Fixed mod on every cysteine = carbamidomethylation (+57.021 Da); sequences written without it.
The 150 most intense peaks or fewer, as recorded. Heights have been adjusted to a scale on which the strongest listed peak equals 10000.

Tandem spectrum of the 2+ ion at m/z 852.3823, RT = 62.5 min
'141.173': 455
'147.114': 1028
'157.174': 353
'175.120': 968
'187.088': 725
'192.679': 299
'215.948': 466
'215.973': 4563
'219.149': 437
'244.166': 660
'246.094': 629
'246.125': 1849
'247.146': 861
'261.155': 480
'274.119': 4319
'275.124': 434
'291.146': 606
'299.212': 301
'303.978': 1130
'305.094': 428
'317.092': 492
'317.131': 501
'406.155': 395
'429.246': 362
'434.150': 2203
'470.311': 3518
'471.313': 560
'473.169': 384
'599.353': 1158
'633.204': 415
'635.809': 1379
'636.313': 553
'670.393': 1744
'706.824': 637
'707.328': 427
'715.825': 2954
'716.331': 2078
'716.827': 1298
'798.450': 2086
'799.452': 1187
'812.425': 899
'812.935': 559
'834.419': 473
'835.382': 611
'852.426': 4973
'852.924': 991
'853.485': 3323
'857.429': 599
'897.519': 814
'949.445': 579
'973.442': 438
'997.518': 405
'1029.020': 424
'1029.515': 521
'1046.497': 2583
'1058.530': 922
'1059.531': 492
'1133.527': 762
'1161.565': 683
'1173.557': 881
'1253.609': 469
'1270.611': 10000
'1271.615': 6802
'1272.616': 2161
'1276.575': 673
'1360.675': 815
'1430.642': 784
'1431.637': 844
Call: unknown

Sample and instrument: Sample source (organism): Bos taurus. Recorded for this sample: material: testes parenchyma. The protease used was trypsin. Fragmentation by HCD; spectra measured on Q Exactive.